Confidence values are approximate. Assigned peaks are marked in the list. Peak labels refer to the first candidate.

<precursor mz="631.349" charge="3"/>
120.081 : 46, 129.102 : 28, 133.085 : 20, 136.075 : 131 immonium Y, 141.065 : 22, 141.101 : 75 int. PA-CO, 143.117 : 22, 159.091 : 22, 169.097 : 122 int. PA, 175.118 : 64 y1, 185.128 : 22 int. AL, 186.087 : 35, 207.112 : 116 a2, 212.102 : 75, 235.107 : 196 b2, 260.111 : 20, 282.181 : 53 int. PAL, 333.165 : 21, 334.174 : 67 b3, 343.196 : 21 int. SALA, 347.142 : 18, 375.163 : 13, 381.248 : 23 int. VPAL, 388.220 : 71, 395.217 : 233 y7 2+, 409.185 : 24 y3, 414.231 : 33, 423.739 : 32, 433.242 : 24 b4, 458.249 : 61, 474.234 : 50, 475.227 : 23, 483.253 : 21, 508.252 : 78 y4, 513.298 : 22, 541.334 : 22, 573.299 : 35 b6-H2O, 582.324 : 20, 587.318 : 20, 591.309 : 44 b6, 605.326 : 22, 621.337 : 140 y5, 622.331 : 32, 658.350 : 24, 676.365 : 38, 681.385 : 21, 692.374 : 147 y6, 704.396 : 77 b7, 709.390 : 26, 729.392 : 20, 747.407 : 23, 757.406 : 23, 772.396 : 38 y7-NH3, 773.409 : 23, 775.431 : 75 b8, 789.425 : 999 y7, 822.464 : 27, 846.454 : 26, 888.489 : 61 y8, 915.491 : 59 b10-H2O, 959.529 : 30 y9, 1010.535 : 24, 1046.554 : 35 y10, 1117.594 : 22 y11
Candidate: YAVVSALAASAVPALVM(+31.99)AR, 0.90
Molecular formula: C84H142N22O25S | Calculated mass: 1891.0237 Da | Share of listed intensity explained: 74% | Protein: Large ribosomal subunit protein uL4 (rpl4, Q54Z69)

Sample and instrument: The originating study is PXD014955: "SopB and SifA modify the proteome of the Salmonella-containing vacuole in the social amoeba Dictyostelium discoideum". Organisms in this study: Dictyostelium discoideum and Salmonella enterica subsp. enterica serovar Typhimurium str. 14028S. The enzyme used for digestion was trypsin. Instrument: Q Exactive (fragmentation by HCD).